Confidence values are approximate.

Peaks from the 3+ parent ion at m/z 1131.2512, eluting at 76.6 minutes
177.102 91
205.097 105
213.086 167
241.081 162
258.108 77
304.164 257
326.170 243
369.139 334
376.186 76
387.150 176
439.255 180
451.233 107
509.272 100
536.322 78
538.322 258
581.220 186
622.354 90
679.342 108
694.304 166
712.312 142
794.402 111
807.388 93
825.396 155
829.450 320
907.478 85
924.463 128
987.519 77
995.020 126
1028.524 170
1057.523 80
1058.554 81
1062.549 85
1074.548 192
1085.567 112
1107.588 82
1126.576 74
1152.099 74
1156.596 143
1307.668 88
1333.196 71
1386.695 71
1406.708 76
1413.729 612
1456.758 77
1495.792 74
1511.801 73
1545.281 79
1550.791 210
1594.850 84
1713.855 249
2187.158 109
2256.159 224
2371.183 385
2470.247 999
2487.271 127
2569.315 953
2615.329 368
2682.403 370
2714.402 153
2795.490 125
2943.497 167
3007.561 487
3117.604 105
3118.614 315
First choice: GFVFLDVGANADAKPEHLLQYAQLGDIYAQK (prob. 0.90)
Theoretical neutral mass: 3390.7248 Da
Precursor error: +2.0 ppm
Backbone bonds with an ion: 9 of 30
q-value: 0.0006
Matched peaks:
| m/z | ion |
|---|---|
| 509.272 | y4 |
| 622.354 | y5 |
| 794.402 | y7 |
| 907.478 | y8 |
| 1307.668 | y24++ |
| 205.097 | b2 |
| 304.164 | b3 |
| 451.233 | b4 |
| 679.342 | b6 |
| 177.102 | a2 |

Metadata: Species of origin: Staphylococcus aureus. The study asks how host-mediated stress (acidic pH, neutrophils, murine abscesses) and antibiotic treatment promote antibiotic-tolerant persisters in Staphylococcus aureus. Proteomics of insoluble protein fractions was used to link protein aggregation with dormancy and regrowth. Recorded for this sample: extract: insoluble protein fraction, trypsin digest. The sample was digested using trypsin. Instrument = Q Exactive.